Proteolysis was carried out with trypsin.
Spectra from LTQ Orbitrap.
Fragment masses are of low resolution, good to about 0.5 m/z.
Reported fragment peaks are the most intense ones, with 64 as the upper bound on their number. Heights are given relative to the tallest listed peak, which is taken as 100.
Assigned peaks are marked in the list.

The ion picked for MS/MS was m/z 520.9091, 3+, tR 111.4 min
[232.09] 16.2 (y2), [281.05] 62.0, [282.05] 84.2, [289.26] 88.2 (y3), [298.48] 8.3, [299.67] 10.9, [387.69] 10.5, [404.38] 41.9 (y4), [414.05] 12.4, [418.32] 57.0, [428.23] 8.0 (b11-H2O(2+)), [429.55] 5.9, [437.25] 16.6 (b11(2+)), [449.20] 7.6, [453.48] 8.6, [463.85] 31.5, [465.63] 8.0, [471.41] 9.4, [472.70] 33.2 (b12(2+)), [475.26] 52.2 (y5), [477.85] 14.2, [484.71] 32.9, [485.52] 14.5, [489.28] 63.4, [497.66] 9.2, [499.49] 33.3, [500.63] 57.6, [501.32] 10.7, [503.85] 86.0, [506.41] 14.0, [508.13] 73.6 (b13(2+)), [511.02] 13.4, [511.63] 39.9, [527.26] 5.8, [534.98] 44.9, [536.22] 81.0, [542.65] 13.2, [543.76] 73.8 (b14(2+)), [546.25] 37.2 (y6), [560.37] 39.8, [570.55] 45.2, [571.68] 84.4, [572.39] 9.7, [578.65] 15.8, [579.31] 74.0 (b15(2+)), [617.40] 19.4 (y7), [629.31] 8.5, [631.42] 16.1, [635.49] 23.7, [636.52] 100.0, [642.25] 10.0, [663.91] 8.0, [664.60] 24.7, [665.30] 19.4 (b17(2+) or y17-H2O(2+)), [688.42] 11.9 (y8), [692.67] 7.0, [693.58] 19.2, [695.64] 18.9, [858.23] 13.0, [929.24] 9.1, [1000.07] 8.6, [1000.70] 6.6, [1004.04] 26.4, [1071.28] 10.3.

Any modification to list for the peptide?
The answer is no.

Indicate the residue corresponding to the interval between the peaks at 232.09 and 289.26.
Difference 57.17, in line with glycine (G) (residue mass 57.02).

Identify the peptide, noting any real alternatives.
GRGSGGDSGAAAAAADGGR
Estimated confidence: very high
Could also be: nothing close

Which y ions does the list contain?
y2, y3, y4, y5, y6, y7 and y8.

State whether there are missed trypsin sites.
It contains 1, located after R2.